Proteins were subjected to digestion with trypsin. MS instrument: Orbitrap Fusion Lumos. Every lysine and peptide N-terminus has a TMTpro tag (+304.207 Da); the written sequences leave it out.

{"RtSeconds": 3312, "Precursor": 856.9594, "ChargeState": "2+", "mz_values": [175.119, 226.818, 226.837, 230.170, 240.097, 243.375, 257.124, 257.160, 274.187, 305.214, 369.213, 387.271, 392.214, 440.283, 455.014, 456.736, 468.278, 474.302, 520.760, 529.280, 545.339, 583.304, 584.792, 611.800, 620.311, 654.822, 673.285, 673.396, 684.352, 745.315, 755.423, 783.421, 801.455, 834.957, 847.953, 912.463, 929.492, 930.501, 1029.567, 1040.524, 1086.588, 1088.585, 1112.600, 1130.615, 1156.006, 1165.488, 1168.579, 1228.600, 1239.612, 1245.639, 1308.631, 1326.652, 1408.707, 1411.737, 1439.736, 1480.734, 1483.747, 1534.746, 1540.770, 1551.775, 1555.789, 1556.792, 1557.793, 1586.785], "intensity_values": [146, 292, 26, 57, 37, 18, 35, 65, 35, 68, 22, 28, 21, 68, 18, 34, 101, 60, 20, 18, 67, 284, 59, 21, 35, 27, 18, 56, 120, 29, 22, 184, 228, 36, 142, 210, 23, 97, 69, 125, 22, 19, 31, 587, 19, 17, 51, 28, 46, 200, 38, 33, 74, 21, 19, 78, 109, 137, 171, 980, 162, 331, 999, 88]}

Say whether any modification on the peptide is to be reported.
No, there is none to report.

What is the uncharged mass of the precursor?
1711.904 Da; that is (m/z − 1.00728) times 2.

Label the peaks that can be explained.
y1 = 175.119 | y2 = 274.187 | y3 = 387.271 | y4 = 474.302 | y5 = 545.339 | y6 = 673.396 | y7 = 801.455 | y8 = 930.501 | y9 = 1029.567 | y10 = 1130.615 | y11 = 1245.639 | b1 = 468.278 | b2 = 583.304 | b3 = 684.352 | b4 = 783.421 | b5 = 912.463 | b6 = 1040.524 | b7 = 1168.579 | b8 = 1239.612 | b9 = 1326.652 | b10 = 1439.736 | y2-NH3 = 257.160 | y10-H2O = 1112.600 | b9-H2O = 1308.631 | a1 = 440.283 | a4 = 755.423 | a10 = 1411.737 | precursor-H2O++ = 847.953 | QQ internal = 257.124 | cleaved tag = 305.214

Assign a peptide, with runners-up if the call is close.
YDTVEQQASIVR 99%

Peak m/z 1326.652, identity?
Assignment for m/z 1326.652: b9, i.e. the first 9 residues (YDTVEQQAS), charge 1+.